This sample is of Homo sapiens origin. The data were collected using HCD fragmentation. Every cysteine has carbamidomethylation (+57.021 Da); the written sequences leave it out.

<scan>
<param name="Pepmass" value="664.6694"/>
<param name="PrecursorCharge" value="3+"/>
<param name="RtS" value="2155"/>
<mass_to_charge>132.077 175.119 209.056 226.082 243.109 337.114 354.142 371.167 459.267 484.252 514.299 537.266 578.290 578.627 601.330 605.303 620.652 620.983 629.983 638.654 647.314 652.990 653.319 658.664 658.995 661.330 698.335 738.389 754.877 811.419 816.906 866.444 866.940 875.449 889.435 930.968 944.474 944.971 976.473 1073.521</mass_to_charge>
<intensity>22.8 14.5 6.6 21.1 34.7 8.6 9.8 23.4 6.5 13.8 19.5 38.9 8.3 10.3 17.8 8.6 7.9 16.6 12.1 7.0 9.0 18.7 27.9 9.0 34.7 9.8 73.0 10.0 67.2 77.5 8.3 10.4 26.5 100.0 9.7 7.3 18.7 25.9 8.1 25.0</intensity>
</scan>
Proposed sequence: NQQLLGERGEEHSPLER, probability 99%
Chemical formula: C82H134N28O30; Error: +2.2 ppm; Share of listed intensity explained: 65%; Species: Homo sapiens
Fragment ions: 175.119 = y1; 226.082 = b2-NH3; 243.109 = b2; 354.142 = b3-NH3; 371.167 = b3; 484.252 = b4; 514.299 = y4; 601.330 = y5; 605.303 = y10 2+; 658.664 = prec-H2O 3+; 658.995 = prec-NH3 3+; 698.335 = y12 2+; 738.389 = y6; 754.877 = y13 2+; 811.419 = y14 2+; 866.444 = y15-H2O 2+; 866.940 = y15-NH3 2+; 875.449 = y15 2+; 930.968 = y16-NH3 2+